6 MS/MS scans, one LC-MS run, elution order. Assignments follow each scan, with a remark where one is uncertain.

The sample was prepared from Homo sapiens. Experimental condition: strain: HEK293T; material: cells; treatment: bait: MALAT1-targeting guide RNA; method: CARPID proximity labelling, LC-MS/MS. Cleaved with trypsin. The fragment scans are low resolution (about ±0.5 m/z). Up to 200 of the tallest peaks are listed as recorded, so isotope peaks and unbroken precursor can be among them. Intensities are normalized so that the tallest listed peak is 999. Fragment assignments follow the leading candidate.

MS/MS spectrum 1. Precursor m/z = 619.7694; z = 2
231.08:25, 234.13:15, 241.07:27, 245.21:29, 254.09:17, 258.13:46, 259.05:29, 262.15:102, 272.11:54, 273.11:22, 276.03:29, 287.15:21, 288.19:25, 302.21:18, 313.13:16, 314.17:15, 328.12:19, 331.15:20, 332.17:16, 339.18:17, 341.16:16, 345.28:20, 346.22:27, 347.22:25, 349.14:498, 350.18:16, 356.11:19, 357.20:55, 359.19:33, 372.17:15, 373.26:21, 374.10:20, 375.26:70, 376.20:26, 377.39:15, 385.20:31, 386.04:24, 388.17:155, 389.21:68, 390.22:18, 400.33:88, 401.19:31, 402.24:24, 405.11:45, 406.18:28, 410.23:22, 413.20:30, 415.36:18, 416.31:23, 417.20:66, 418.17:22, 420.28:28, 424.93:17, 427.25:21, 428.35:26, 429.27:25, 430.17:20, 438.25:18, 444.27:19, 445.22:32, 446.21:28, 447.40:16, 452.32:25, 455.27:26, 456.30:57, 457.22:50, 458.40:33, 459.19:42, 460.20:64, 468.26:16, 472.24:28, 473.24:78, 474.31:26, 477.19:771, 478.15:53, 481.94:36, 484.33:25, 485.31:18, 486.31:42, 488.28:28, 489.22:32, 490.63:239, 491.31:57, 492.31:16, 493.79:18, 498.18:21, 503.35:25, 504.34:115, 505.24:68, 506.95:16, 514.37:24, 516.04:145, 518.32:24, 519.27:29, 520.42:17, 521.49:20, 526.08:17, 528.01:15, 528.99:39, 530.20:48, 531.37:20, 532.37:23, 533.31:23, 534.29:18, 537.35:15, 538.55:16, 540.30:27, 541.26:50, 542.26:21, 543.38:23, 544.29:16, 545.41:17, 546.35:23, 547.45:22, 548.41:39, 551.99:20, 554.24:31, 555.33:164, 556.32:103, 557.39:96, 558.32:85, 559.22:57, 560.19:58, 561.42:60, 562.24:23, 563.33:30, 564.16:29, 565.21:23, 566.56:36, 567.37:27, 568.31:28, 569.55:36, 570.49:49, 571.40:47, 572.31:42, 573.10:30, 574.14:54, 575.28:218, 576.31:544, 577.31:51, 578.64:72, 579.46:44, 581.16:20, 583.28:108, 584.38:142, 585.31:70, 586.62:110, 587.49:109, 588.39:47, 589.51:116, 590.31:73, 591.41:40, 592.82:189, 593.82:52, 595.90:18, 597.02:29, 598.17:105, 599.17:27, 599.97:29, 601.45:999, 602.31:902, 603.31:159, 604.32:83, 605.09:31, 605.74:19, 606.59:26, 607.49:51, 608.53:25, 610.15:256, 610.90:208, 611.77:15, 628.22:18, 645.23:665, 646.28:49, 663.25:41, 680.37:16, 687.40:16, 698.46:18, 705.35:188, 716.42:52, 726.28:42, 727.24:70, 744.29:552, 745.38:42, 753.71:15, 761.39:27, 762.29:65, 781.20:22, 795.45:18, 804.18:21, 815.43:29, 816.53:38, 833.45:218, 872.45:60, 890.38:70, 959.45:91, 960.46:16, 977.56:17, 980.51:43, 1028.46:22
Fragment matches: 231.08 a2, 241.07 b2-H2O, 262.15 y2, 349.14 y3, 350.18 y3 iso1, 388.17 b3-H2O, 477.19 y4, 478.15 y4 iso1, 490.63 y8 2+, 555.33 y9 2+, 576.31 y5, 577.31 y5 iso1, 645.23 b5-H2O, 663.25 b5, 705.35 y6, 744.29 b6-H2O, 745.38 b6-H2O iso1, 762.29 b6, 815.43 y7-H2O, 833.45 y7, 890.38 b7, 959.45 b8-H2O
Best match: Q[+0.9840]EM[+15.9949]QEVQSSR
Confidence: 99%

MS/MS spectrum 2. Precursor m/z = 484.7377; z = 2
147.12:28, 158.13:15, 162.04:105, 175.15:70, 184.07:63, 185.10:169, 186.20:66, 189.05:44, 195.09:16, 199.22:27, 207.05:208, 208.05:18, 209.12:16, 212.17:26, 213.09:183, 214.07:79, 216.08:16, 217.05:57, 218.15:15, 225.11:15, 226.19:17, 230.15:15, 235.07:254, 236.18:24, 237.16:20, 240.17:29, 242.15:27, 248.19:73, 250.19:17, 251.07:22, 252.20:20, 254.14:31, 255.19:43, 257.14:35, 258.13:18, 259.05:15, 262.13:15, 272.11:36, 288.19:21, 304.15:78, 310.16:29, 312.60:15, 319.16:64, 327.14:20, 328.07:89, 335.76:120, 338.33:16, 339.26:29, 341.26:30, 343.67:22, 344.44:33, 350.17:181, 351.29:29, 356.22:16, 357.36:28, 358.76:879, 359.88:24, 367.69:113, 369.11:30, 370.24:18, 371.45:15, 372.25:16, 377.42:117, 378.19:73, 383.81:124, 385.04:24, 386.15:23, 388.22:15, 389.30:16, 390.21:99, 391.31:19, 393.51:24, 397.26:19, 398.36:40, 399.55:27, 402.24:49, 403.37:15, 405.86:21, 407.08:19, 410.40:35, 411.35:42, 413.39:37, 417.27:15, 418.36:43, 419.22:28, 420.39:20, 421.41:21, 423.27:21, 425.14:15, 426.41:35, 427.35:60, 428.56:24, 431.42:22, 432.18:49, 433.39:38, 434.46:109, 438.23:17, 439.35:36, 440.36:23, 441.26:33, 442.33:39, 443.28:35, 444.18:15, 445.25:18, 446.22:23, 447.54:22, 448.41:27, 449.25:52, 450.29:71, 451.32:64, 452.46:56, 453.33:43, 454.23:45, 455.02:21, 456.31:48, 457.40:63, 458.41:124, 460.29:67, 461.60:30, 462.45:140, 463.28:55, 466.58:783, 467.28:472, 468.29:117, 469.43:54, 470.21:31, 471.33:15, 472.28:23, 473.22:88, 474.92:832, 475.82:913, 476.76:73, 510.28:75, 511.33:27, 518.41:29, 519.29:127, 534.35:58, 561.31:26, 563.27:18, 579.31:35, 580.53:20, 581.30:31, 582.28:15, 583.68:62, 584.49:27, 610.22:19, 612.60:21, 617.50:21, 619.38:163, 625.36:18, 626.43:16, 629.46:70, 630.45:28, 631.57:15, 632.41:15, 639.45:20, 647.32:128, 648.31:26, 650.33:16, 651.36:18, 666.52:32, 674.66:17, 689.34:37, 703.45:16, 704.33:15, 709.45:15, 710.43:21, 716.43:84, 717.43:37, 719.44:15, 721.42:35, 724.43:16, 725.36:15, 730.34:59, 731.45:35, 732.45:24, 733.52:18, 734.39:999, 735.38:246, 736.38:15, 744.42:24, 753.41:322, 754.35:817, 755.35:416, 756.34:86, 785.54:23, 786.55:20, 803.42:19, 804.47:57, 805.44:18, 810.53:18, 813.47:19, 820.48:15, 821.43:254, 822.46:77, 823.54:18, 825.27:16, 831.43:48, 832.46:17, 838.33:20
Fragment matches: 147.12 y1, 207.05 a2, 235.07 b2, 248.19 y2, 304.15 b3-H2O, 319.16 y3, 367.69 y7 2+, 390.21 y4, 391.31 y4 iso1, 432.18 b4-H2O, 450.29 b4, 475.82 p-H2O 2+, 519.29 y5, 579.31 b5, 647.32 y6, 648.31 y6 iso1, 716.43 y7-H2O, 721.42 b7, 734.39 y7, 735.38 y7 iso1, 821.43 y8
Best match: FSSQQ[+0.9840]AATK
Confidence: 98%

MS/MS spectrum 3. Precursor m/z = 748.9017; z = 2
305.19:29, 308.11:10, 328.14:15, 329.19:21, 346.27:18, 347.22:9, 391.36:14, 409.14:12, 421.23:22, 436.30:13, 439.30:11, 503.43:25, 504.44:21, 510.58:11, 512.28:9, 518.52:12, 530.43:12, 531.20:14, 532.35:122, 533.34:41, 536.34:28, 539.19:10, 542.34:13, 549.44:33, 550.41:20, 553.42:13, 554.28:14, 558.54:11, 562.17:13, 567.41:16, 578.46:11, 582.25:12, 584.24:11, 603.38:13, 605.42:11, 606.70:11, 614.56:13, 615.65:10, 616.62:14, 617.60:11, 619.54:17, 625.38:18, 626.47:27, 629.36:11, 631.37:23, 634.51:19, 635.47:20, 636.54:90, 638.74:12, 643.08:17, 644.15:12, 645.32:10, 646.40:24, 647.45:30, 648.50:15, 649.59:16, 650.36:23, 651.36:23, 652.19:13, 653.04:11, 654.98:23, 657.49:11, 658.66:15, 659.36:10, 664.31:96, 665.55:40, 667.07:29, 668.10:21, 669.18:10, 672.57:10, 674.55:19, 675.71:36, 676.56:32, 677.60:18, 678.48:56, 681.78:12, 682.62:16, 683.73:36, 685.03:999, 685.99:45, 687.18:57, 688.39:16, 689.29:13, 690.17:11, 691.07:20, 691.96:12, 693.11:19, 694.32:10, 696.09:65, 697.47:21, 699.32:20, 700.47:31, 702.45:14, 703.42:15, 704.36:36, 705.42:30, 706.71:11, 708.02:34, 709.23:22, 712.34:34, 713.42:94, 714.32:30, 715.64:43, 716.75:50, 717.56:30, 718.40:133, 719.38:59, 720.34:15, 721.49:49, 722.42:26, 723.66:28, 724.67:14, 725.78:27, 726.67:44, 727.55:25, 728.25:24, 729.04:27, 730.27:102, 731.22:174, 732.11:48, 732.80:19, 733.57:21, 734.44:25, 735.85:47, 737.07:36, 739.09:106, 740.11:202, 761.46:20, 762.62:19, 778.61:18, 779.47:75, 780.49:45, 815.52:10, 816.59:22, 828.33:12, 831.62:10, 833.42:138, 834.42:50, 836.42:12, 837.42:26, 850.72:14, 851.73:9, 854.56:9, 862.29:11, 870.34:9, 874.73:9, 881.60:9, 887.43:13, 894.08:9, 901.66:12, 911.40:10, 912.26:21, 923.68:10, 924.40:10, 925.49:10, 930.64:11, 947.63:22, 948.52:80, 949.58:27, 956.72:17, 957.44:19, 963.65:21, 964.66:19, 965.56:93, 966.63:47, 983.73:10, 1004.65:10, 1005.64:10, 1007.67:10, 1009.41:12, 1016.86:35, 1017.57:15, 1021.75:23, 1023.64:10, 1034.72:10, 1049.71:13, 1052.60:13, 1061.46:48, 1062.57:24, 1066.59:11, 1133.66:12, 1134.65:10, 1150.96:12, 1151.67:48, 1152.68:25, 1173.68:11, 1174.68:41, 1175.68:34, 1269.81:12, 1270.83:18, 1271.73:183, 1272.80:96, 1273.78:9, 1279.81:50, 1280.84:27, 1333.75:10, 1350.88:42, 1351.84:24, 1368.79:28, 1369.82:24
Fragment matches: 305.19 b3-H2O, 329.19 y3-NH3, 532.35 y5 or b5-NH3, 549.44 b5, 636.54 y12 2+ or a6, 646.40 b6-H2O, 664.31 b6, 685.03 y13 2+, 700.47 y7-H2O, 718.40 y7, 719.38 y7 iso1, 740.11 p-H2O 2+, 779.47 b7, 780.49 b7 iso1, 833.42 y8, 834.42 y8 iso1, 965.56 b9, 966.63 b9 iso1, 1061.46 y10, 1062.57 y10 iso1, 1151.67 b11, 1152.68 b11 iso1, 1174.68 y11, 1175.68 y11 iso1, 1271.73 y12, 1272.80 y12 iso1, 1279.81 b12, 1280.84 b12 iso1, 1368.79 y13, 1369.82 y13 iso1
Best match: KPPLLN[+0.9840]N[+0.9840]ADSVQAK
Confidence: 98%

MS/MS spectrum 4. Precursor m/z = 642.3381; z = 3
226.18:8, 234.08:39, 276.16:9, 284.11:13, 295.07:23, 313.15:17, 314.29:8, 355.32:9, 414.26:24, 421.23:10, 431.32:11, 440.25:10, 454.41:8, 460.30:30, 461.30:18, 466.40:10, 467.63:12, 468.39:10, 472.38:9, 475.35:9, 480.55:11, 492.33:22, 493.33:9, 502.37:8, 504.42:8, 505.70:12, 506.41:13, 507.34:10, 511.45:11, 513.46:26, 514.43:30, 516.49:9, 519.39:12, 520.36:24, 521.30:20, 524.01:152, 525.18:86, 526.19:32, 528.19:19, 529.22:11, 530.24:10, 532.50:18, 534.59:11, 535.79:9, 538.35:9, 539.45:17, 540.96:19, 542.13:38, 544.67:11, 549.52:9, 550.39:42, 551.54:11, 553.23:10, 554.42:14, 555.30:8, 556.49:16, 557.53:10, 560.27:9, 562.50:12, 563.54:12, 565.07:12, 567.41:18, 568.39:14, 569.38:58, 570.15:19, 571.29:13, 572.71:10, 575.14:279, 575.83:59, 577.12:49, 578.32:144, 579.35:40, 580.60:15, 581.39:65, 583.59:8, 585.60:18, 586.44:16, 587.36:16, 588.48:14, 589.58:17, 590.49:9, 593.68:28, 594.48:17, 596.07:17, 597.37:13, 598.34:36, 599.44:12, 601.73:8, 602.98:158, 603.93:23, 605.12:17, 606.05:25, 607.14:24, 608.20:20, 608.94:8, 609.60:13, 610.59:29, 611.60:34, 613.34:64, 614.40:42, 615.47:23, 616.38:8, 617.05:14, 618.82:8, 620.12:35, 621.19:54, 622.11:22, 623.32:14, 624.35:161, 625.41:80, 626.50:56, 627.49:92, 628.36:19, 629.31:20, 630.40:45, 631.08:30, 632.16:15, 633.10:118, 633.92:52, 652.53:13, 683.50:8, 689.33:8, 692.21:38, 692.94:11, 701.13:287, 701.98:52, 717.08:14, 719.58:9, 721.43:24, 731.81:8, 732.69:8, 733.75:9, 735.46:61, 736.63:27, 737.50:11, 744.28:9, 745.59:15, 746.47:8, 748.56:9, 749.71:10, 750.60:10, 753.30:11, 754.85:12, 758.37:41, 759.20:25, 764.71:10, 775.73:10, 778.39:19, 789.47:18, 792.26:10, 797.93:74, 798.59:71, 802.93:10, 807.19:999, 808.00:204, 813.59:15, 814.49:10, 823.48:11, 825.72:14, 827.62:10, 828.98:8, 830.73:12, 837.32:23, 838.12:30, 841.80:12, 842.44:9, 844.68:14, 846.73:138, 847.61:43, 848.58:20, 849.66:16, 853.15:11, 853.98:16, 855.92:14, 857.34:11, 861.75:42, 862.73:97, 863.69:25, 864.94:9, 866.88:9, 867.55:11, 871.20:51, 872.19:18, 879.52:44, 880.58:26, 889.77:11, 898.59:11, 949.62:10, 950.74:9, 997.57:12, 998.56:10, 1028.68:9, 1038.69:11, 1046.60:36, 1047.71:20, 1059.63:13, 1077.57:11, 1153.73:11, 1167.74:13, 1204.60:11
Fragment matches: 234.08 y2, 460.30 y4, 524.01 y9 2+, 575.14 y16-H2O 3+, 602.98 y11 2+, 701.13 y13 2+, 721.43 b7, 735.46 y6, 736.63 y6 iso1, 758.37 y14 2+, 807.19 y15 2+, 846.73 b16 2+, 871.20 y16 2+, 879.52 b9, 880.58 b9 iso1, 1046.60 y9, 1047.71 y9 iso1
Best match: SPQPDPVGTPTIFKPQ[+0.9840]SK
Confidence: 95%

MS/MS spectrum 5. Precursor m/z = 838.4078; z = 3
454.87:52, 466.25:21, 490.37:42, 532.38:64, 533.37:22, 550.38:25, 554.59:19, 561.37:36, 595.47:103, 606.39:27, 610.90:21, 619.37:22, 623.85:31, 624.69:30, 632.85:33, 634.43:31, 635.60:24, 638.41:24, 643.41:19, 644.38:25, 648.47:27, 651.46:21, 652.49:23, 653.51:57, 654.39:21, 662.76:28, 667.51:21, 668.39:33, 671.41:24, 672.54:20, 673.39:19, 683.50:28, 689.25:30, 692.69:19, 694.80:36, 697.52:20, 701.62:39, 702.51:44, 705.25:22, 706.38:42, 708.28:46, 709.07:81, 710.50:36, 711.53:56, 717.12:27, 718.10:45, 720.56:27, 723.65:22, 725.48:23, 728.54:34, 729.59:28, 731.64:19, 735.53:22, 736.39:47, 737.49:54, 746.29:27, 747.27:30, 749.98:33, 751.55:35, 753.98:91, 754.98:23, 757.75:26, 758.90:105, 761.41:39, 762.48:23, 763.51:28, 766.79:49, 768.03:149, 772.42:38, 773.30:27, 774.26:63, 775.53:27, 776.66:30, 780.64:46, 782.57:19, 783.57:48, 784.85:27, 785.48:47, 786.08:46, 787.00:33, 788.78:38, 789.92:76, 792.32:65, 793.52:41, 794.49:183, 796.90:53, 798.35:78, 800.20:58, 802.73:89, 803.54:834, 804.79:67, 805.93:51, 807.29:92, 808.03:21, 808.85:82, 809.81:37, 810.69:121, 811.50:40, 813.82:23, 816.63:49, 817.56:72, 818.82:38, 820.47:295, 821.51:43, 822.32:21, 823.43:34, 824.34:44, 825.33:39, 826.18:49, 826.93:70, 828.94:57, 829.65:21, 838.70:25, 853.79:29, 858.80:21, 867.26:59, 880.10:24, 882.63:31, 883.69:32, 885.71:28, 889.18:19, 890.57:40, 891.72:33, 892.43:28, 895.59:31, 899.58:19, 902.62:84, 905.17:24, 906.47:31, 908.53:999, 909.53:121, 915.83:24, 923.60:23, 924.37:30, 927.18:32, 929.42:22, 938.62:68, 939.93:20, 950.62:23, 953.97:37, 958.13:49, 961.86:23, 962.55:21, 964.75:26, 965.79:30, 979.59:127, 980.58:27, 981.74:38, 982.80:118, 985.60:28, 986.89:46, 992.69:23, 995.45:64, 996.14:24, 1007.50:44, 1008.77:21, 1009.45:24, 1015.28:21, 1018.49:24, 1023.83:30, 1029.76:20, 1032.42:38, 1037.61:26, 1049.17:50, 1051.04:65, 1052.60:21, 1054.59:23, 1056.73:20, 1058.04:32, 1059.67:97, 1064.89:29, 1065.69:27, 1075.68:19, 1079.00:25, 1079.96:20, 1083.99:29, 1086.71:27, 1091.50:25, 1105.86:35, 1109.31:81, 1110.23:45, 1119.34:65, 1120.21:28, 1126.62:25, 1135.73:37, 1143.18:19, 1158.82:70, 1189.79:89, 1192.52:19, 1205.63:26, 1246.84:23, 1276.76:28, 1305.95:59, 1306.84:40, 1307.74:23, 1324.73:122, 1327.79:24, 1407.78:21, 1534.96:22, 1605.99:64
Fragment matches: 550.38 b5, 595.47 y11 2+, 648.47 y6, 768.03 b15 2+, 794.49 b16-H2O 2+, 803.54 b16 2+, 908.53 y8, 909.53 y8 iso1, 979.59 y9, 980.58 y9 iso1, 982.80 y19 2+, 1189.79 y11, 1324.73 b13
Best match: YLSSVSSQETQGGPLAP[+15.9949]M[+15.9949]TGTIEK
Confidence: 25%

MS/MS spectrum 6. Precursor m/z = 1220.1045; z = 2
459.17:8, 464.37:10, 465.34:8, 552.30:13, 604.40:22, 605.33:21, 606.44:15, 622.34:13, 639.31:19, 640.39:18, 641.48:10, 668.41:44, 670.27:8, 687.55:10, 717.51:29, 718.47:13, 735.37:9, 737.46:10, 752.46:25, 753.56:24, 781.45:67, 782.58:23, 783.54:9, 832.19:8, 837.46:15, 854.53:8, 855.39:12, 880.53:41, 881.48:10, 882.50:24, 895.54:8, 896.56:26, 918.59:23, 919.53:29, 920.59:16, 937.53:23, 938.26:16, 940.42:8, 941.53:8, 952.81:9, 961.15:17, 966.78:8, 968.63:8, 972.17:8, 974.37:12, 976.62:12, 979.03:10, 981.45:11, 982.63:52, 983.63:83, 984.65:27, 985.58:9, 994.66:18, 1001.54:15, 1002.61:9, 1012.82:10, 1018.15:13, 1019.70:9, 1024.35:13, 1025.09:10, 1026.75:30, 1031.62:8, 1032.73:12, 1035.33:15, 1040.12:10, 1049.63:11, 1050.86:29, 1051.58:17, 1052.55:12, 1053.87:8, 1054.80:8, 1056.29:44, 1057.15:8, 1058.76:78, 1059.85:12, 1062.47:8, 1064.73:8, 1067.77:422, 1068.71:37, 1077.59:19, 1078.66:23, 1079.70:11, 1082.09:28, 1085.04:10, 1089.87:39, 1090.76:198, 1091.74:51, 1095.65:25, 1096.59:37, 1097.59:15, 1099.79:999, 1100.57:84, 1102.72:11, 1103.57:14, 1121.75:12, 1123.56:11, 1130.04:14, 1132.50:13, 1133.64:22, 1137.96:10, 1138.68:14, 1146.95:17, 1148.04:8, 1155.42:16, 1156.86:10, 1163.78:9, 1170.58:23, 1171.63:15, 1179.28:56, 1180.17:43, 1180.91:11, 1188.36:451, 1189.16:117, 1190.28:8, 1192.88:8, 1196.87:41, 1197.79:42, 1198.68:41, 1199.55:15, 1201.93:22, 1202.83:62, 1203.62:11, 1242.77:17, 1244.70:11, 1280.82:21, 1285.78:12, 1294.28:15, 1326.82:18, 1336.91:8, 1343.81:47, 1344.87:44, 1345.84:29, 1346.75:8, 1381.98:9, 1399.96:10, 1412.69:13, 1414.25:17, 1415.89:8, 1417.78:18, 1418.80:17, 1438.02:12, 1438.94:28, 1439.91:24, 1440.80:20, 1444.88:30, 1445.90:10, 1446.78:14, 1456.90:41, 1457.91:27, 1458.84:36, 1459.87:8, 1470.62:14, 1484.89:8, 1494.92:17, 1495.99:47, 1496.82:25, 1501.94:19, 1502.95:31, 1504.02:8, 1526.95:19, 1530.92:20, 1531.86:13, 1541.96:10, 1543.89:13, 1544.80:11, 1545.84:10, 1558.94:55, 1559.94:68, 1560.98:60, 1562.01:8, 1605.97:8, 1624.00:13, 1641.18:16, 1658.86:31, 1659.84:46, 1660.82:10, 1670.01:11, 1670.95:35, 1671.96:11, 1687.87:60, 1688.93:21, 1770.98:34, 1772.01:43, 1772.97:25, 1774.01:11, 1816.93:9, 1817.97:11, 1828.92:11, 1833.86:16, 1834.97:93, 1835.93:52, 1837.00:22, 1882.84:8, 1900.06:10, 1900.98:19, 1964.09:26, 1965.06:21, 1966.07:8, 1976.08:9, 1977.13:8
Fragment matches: 668.41 y6, 752.46 b6, 781.45 y7, 782.58 y7 iso1, 880.53 b7, 881.48 b7 iso1, 896.56 y8, 919.53 b8-H2O, 937.53 b8, 982.63 y18 2+, 983.63 y9, 984.65 y9 iso1, 1067.77 a10, 1090.76 b20 2+ or y20-H2O 2+, 1095.65 b10, 1096.59 y10, 1097.59 y10 iso1, 1099.79 y20 2+, 1197.79 y11, 1343.81 b12, 1438.94 b13-H2O, 1456.90 b13, 1457.91 b13 iso1, 1502.95 y14, 1504.02 y14 iso1, 1559.94 y15, 1560.98 y15 iso1, 1658.86 b15, 1670.95 y16-NH3, 1671.96 y16-NH3 iso1, 1687.87 y16, 1688.93 y16 iso1, 1772.01 b16, 1772.97 b16 iso1, 1834.97 y17, 1835.93 y17 iso1, 1964.09 y18, 1965.06 y18 iso1
Best match: LQPHEFQGGTFTISN[+0.9840]LGM[+15.9949]FGIK
Confidence: 98%